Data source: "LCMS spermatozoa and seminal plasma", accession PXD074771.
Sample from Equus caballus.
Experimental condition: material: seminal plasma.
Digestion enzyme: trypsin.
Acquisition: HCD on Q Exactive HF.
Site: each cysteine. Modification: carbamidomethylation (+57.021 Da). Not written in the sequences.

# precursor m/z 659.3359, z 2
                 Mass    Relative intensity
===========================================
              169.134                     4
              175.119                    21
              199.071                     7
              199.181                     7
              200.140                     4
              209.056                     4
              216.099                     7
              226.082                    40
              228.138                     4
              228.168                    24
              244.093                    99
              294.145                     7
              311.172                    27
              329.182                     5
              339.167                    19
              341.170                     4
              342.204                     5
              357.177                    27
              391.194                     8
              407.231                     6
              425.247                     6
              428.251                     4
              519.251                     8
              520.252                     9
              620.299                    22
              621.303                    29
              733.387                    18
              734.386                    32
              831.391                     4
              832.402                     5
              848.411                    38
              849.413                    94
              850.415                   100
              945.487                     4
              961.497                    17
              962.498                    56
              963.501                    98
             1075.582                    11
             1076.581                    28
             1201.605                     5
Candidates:
1. ENIIDLTQTDR - confident, 99%
PTMs: none; Molecular formula: C54H92N16O22; Calculated mass: 1316.6572 Da; Backbone bonds with an ion: 8 of 10
Assignments:
244.093,b2+
226.082,b2-H2O+
848.411,y7+
357.177,b3+
620.299,y5+
175.119,y1+
339.167,b3-H2O+
733.387,y6+
961.497,y8+
519.251,y4+
391.194,y3+
216.099,a2+
329.182,a3+
342.204,int IID
831.391,y7-NH3+